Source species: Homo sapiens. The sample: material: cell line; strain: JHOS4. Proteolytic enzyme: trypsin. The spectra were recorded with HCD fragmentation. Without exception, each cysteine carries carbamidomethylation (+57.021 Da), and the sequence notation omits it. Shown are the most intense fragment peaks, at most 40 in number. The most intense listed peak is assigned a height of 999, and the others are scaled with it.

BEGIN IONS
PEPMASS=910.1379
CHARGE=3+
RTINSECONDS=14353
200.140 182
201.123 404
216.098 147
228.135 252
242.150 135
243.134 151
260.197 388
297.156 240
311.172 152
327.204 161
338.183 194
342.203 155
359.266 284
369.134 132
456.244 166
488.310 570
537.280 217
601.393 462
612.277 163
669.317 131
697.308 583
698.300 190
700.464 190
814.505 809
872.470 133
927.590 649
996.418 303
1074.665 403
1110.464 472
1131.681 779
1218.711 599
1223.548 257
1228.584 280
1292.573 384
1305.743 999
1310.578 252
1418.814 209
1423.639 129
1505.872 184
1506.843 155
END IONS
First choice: GASIAHCPN(deam)SNLSLSSGFLNVLEVLK
How sure: 85%
Competing matches: GASIAHCPNSN(deam)LSLSSGFLNVLEVLK (10%)
Elemental formula: C119H194N32O39S
Monoisotopic mass: 2727.3902 Da
Precursor error: +0.6 ppm
Protein match: Guanine deaminase (GDA, Q9Y2T3)
Protein's organism: Homo sapiens
Precursor neutral mass: 2727.392 Da
Peak labels (best match):
260.197  y2
359.266  y3
488.310  y4
601.393  y5
700.464  y6
814.505  y7
927.590  y8
1074.665  y9
1131.681  y10
1218.711  y11
1305.743  y12
1418.814  y13
1505.872  y14
216.098  b3
537.280  b6
697.308  b7
996.418  b10
1110.464  b11
1223.548  b12
612.277  b12++
1310.578  b13
311.172  b4-H2O
1292.573  b13-H2O
669.317  a7
200.140  int(NL-CO)
201.123  int(SI)
228.135  int(NL)
243.134  int(LE)
327.204  int(LNV)
342.203  int(VLE)
369.134  int(AHC)
456.244  int(NVLE)